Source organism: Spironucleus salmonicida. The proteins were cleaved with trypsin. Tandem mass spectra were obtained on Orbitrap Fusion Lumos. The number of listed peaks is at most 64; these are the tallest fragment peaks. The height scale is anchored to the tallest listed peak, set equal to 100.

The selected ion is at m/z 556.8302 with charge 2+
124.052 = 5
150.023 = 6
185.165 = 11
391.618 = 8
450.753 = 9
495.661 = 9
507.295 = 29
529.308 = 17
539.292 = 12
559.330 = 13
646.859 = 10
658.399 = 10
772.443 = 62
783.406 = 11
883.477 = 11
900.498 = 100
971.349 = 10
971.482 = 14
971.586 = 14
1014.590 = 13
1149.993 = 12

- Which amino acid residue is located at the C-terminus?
  Lysine (K).

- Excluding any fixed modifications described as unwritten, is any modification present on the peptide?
  No, none.

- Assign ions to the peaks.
  900.498 -> y7; 772.443 -> y6; 507.295 -> y8++; 559.330 -> y4; 883.477 -> y7-NH3; 185.165 -> a2; 658.399 -> y5; 450.753 -> y7++

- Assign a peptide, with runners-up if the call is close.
  VLQNVQQRK (prob. 99%)

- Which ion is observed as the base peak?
  Peak m/z 900.498 -> y7: the last 7 residues (QNVQQRK), charge 1+.